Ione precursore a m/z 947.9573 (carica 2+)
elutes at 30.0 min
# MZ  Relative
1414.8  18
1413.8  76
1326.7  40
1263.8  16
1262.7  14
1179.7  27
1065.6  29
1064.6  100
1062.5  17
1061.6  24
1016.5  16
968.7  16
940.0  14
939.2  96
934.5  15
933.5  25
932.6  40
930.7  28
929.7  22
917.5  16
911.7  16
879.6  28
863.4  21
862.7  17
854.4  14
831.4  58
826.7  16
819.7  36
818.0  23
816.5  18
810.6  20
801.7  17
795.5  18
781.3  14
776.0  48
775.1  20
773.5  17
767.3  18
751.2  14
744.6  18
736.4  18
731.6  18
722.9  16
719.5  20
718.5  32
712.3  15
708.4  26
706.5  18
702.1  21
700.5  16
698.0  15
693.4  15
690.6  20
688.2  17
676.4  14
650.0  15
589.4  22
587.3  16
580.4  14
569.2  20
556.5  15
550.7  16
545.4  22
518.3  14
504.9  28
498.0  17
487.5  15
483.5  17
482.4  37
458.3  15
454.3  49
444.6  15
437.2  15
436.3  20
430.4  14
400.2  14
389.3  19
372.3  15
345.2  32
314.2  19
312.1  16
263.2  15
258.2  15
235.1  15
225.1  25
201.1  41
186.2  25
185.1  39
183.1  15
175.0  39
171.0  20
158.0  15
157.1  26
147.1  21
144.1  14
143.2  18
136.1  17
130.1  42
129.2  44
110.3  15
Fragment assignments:
110.3 → imm(H)
136.1 → imm(Y)
143.2 → a(2)
175.0 → y(1)
258.2 → b(3)
345.2 → b(4) or y(3)
454.3 → a(5)
458.3 → y(4)
482.4 → b(5)
545.4 → y(5)
708.4 → y(6)
776.0 → y(14)^2 or b(15)^2
819.7 → y(15)^2
831.4 → b(8)
879.6 → y(8)
939.2 → p-H2O^2
1016.5 → b(10)
1064.6 → y(10)
1065.6 → y(10) iso1
1179.7 → y(11)
1326.7 → y(12)
1413.8 → y(13)
1414.8 → y(13) iso1
Proposed sequence: GLSSHSFDGQGNYSLGIR
P(correct): 99%
Next best: n/a
Formula: C81H123N25O28
Monoisotopic mass: 1893.8969 Da
Protein: Large ribosomal subunit protein uL5 (rplE, P57579)
Neutral mass: 1893.900 Da
Order not shown by the fragments: G1-S3, S4-H5, G9-Q10, G11-N12, L15-I17

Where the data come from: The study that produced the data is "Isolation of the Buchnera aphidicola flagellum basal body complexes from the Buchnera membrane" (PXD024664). Sample organism: Buchnera aphidicola str. APS (Acyrthosiphon pisum). Tests a procedure to isolate flagellum basal body complexes from the membrane of the aphid endosymbiont Buchnera aphidicola. Samples were taken at five successive purification steps (lysate, pH 10, first spin, third spin, final pellet) and analysed by proteomics to follow the enrichment of flagellum-related proteins. Recorded for this sample: strain: APS (symbiont of Acyrthosiphon pisum); material: Buchnera cells isolated from pea aphids; host: Acyrthosiphon pisum line LSR1, 4th instar. The proteins had been digested by trypsin. Recorded on Orbitrap Fusion. MS2 resolution: low (0.5 m/z tolerance).